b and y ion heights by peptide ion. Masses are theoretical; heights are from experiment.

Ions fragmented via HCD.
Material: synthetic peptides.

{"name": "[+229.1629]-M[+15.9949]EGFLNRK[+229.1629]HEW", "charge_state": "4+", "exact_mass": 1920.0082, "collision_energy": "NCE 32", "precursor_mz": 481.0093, "mass": [205.097, 334.140, 377.206, 404.566, 472.596, 484.280, 506.248, 529.966, 549.804, 563.270, 572.980, 606.346, 679.880, 708.391, 710.338, 772.912], "i": [21, 3, 28, 6, 6, 11, 23, 19, 56, 42, 20, 100, 39, 23, 14, 6], "ion": ["y1+", "y2+", "b1+", "y7+++", "y9+++", "b8+++", "b2+", "b9+++", "y6++", "b3+", "b10+++", "y7++", "y8++", "y9++", "b4+", "y10++"]}

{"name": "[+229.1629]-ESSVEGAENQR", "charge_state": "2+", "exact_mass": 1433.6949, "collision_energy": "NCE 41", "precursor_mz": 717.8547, "mass": [175.119, 303.178, 359.213, 417.220, 446.245, 533.277, 546.263, 617.300, 632.345, 674.322, 761.388, 803.364, 818.409, 889.446, 902.433, 989.465, 1018.489, 1076.497, 1132.532], "i": [90, 21, 80, 74, 38, 86, 10, 11, 62, 100, 75, 31, 83, 63, 20, 30, 44, 74, 20], "ion": ["y1+", "y2+", "b1+", "y3+", "b2+", "b3+", "y4+", "y5+", "b4+", "y6+", "b5+", "y7+", "b6+", "b7+", "y8+", "y9+", "b8+", "y10+", "b9+"]}

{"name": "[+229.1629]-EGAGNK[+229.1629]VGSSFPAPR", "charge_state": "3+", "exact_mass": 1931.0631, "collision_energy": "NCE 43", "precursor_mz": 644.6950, "mass": [175.119, 272.172, 343.209, 359.213, 416.234, 440.262, 487.271, 508.300, 544.293, 557.835, 586.345, 587.330, 629.861, 637.875, 658.336, 673.377, 674.362, 694.896, 723.407, 746.912, 758.925, 761.394, 787.436, 795.438, 818.416, 830.957, 879.483, 917.484], "i": [98, 80, 10, 80, 48, 100, 40, 92, 18, 35, 35, 35, 52, 8, 40, 100, 30, 8, 12, 45, 8, 20, 27, 5, 60, 8, 12, 35], "ion": ["y1+", "y2+", "y3+", "b1+", "b2+", "y4+", "b3+", "b6++", "b4+", "b7++", "b8++", "y5+", "b9++", "y10++", "b5+", "b10++", "y6+", "y11++", "y12++", "b11++", "y13++", "y7+", "y14++", "b12++", "y8+", "b13++", "b14++", "y9+"]}

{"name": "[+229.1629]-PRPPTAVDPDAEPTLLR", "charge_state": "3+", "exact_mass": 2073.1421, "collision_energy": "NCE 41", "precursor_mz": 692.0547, "mass": [175.119, 242.166, 288.203, 290.692, 300.197, 339.218, 389.742, 401.287, 425.261, 474.795, 483.324, 502.335, 506.277, 532.309, 580.835, 599.388, 638.348, 673.867, 728.430, 738.388, 778.477, 796.420, 799.467, 849.514, 914.494, 948.583, 950.523, 1011.547, 1063.610, 1126.574], "i": [43, 2, 6, 1, 3, 2, 11, 6, 25, 10, 10, 6, 2, 100, 3, 72, 34, 10, 10, 9, 5, 3, 46, 10, 13, 4, 2, 47, 15, 4], "ion": ["y1+", "b2++", "y2+", "b3++", "y5++", "b4++", "b5++", "y3+", "b6++", "b7++", "b2+", "y4+", "y9++", "b8++", "b9++", "y5+", "b10++", "b11++", "y6+", "b12++", "b5+", "y15++", "y7+", "b6+", "y8+", "b7+", "b16++", "y9+", "b8+", "y10+"]}

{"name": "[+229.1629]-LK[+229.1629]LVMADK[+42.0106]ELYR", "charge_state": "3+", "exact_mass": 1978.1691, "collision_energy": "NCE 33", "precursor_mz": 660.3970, "mass": [175.119, 338.182, 343.254, 350.760, 407.302, 451.266, 456.836, 522.356, 557.875, 580.309, 615.388, 700.441, 750.414, 764.962, 818.968, 821.504, 865.441, 903.036, 936.479, 1067.519, 1166.587, 1279.672], "i": [29, 5, 9, 26, 41, 15, 86, 39, 17, 5, 100, 17, 44, 54, 18, 29, 8, 9, 10, 28, 7, 5], "ion": ["y1+", "y2+", "b1+", "b2++", "b3++", "y3+", "b4++", "b5++", "b6++", "y4+", "b7++", "b8++", "y5+", "b9++", "y11++", "b10++", "y6+", "b11++", "y7+", "y8+", "y9+", "y10+"]}

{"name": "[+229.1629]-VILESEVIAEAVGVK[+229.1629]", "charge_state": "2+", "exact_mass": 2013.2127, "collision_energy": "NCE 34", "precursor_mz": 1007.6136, "mass": [329.239, 376.276, 442.323, 475.344, 532.366, 555.407, 631.434, 684.449, 702.471, 771.481, 831.514, 900.524, 902.551, 999.592, 1015.635, 1112.676, 1114.703, 1183.714, 1243.746, 1312.756, 1330.778, 1383.793, 1459.821, 1482.862, 1572.905, 1638.952, 1685.989], "i": [38, 100, 38, 9, 42, 23, 13, 28, 19, 13, 13, 26, 25, 43, 23, 15, 9, 9, 6, 13, 11, 8, 8, 9, 8, 4, 6], "ion": ["b1+", "y1+", "b2+", "y2+", "y3+", "b3+", "y4+", "b4+", "y5+", "b5+", "y6+", "b6+", "y7+", "b7+", "y8+", "b8+", "y9+", "b9+", "y10+", "b10+", "y11+", "b11+", "y12+", "b12+", "y13+", "b14+", "y14+"]}

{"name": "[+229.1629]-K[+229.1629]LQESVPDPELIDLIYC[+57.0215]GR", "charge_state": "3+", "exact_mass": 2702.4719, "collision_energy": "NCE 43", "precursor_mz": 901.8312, "mass": [175.119, 232.140, 294.218, 350.760, 392.171, 414.789, 479.310, 522.826, 555.234, 572.361, 587.428, 668.318, 678.400, 700.512, 781.403, 791.448, 828.571, 896.429, 957.613, 1009.514, 1044.645, 1122.598, 1143.714, 1251.640, 1348.693, 1355.793, 1560.773], "i": [24, 8, 13, 17, 11, 43, 100, 94, 19, 18, 27, 14, 21, 12, 75, 5, 11, 28, 23, 18, 22, 16, 5, 5, 38, 4, 4], "ion": ["y1+", "y2+", "b1++", "b2++", "y3+", "b3++", "b4++", "b5++", "y4+", "b6++", "b1+", "y5+", "b8++", "b2+", "y6+", "b10++", "b3+", "y7+", "b4+", "y8+", "b5+", "y9+", "b6+", "y10+", "y11+", "b8+", "y13+"]}